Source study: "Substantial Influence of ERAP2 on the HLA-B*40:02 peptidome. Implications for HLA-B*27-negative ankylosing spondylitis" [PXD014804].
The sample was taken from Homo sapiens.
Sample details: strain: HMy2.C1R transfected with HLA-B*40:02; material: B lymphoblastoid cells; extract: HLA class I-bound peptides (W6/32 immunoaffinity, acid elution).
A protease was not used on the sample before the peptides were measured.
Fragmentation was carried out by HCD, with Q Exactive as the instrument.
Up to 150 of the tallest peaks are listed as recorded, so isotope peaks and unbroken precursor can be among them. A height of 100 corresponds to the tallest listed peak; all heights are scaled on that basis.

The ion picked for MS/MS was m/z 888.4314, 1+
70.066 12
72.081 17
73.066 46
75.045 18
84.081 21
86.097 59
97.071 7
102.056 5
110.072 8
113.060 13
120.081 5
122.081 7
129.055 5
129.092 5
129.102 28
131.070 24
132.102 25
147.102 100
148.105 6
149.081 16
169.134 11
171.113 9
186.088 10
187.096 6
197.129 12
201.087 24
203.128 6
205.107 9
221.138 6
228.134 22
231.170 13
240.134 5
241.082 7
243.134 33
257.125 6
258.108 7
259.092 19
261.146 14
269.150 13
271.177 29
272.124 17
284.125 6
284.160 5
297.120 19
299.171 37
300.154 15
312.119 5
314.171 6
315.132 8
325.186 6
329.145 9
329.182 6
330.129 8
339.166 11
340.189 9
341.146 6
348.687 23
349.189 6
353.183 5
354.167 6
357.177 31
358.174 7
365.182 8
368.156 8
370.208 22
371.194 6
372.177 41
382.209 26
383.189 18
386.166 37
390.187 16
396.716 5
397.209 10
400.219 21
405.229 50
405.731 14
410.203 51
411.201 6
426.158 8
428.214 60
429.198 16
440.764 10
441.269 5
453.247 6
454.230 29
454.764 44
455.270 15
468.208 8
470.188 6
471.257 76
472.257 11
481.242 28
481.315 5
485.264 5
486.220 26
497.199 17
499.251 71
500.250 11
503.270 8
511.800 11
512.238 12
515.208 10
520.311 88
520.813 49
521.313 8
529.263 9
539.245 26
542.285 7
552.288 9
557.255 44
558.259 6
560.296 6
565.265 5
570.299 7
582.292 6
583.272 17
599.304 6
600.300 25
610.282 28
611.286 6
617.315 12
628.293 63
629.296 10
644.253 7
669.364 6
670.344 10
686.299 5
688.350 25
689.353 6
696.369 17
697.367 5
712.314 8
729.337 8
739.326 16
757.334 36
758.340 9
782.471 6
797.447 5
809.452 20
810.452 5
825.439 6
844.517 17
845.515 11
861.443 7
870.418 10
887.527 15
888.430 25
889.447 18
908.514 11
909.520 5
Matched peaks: y1 +L (132.102), y2 +E (261.146), y3 +E (390.187), y4 +L (503.270), y5 +G (560.296), y6 +G (617.315), y7 +A (688.350), b2 +AE (201.087), b3 +A (272.124), b4 +G (329.145), b5 +G (386.166), b6 +L (499.251), b7 +E (628.293), b8 +E (757.334), y2-18 (243.134), y3-18 (372.177), y4-18 (485.264), y5-18 (542.285), y6-18 (599.304), y7-18 (670.344), b5-18 (368.156), b6-18 (481.242), b7-18 (610.282), b8-18 (739.326), a5 (358.174), a6 (471.257), a7 (600.300), a8 (729.337), p-18 (870.418), p (888.430), int AGG (186.088), int GGL (228.134), int EAG (258.108), int AGGL (299.171), int GLE (300.154), int EAGG (315.132), int GGLE (357.177), int GLEE (429.198), L/I immonium (86.097), E immonium (102.056), a6 M+1 (472.257), b6 M+1 (500.250), b7-18 M+1 (611.286), b7 M+1 (629.296), y7 M+1 (689.353), b8 M+1 (758.340)
First choice: AEAGGLEEL (prob. 99%)
Modified residues: none
Molecular formula: C37H61N9O16
Calculated monoisotopic mass: 887.4236 Da
Precursor mass error: +0.6 ppm
Matched intensity: 38%
Bond coverage: 7 of 8
Protein: Coiled-coil domain-containing protein 85B (CCDC85B, Q15834)
Position in protein: 3-11
Neutral mass: 887.424 Da
Order not fixed by the main ion series: A1-E2